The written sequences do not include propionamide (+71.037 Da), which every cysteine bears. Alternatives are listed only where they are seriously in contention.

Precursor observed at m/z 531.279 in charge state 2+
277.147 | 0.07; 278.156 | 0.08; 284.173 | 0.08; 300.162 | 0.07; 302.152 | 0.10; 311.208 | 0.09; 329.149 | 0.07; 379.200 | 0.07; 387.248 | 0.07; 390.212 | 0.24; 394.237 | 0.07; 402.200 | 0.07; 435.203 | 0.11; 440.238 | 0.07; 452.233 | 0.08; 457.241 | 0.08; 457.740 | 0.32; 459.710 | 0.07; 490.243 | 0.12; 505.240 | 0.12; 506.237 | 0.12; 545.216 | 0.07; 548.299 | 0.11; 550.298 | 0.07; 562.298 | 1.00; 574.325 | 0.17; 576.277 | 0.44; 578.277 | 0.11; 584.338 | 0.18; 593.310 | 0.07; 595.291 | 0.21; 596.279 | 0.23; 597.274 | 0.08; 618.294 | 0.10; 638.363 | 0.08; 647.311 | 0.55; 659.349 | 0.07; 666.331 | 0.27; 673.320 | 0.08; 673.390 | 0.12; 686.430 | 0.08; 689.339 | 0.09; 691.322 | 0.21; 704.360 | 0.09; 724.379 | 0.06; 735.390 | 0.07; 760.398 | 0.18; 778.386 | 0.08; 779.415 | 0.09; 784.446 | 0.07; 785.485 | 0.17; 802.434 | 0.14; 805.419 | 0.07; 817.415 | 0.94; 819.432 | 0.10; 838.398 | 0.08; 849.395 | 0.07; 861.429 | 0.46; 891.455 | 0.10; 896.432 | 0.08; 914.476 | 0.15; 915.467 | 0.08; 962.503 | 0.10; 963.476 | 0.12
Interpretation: FPGLAADQSR
Match confidence: 99%
Calculated monoisotopic mass: 1060.5302 Da
Share of listed intensity explained: 31%
Cleavages seen: 7 of 9
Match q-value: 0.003
Protein: Beta-2-syntrophin (SNTB2, Q13425)
Precursor neutral mass: 1060.543 Da
Specificity: one end was not made by the enzyme
Assignments: 302.152 b3; 390.212 y3; 457.740 y9(2+); 505.240 y4; 576.277 y5; 647.311 y6; 760.398 y7; 817.415 y8; 914.476 y9

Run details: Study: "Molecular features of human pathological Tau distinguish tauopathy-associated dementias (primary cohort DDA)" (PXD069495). In terms of species, the sample is from Homo sapiens. Experimental condition: material: cerebral cortex; clinical group: Alzheimer disease; extract: sarkosyl-insoluble fraction. The proteins were cleaved with trypsin. For these measurements the instrument was timsTOF Pro.